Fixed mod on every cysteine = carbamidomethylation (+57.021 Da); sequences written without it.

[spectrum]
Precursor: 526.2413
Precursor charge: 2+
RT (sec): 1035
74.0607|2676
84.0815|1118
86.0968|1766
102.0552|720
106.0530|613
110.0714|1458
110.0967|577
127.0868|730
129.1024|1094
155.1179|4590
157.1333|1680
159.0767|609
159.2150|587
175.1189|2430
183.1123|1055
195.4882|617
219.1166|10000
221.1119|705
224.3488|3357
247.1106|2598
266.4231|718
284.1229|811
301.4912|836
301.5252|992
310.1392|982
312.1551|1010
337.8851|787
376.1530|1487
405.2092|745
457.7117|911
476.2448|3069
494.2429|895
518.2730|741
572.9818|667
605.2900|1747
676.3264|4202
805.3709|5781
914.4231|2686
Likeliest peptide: M[Oxidation]VEAEATER
Est. probability: 99%
Also possible: -
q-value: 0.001; Neutral mass: 1050.468 Da; Specificity: one end was not made by the enzyme
Interpreted peaks: 74.0607 -> T immonium, 102.0552 -> E immonium, 175.1189 -> y(1), 183.1123 -> b(2)-CH4SO, 219.1166 -> a(2), 247.1106 -> b(2), 312.1551 -> b(3)-CH4SO, 376.1530 -> b(3), 405.2092 -> y(3), 476.2448 -> y(4), 494.2429 -> precursor-CH4SO²⁺, 605.2900 -> y(5), 676.3264 -> y(6), 805.3709 -> y(7)

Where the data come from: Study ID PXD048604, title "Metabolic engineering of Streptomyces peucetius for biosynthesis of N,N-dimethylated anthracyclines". The sample was prepared from Streptomyces peucetius subsp. caesius. The enzyme used for digestion was trypsin. Acquired on Q Exactive HF with HCD.